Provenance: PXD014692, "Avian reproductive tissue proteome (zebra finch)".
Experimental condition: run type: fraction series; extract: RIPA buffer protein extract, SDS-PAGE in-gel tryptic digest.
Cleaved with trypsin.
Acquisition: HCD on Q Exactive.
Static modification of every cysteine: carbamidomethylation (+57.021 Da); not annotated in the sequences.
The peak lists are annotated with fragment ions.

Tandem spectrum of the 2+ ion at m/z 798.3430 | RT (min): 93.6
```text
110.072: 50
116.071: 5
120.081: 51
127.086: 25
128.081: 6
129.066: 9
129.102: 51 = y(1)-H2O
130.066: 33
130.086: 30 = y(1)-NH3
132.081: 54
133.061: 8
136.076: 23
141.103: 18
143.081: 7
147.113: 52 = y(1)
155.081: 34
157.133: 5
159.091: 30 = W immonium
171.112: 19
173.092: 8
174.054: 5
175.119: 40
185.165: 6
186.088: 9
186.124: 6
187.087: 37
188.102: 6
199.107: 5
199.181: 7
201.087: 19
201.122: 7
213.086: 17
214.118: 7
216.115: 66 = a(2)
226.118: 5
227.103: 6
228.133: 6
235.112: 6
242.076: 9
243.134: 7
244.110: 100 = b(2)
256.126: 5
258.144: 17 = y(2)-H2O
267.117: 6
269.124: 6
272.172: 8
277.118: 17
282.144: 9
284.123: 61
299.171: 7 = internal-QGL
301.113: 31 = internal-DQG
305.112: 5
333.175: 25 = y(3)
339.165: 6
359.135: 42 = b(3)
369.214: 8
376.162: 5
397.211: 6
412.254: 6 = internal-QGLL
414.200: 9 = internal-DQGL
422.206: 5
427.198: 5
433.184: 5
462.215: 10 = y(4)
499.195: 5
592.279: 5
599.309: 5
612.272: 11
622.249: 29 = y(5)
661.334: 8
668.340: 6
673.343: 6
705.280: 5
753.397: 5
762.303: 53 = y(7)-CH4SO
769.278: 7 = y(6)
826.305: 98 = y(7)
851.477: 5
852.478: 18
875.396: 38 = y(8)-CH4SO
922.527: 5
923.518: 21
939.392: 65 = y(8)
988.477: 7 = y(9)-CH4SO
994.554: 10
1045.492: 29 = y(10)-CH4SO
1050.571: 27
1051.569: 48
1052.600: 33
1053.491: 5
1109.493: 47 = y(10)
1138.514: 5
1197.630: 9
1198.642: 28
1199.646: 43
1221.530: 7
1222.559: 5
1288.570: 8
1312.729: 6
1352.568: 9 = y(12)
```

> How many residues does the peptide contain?
Its length is 14 residues.

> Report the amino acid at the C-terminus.
Residue: lysine (K).

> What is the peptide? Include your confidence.
1. GWDQGLLGM[+15.9949]CEGEK (prob. 0.99)

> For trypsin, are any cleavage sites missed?
No site was missed.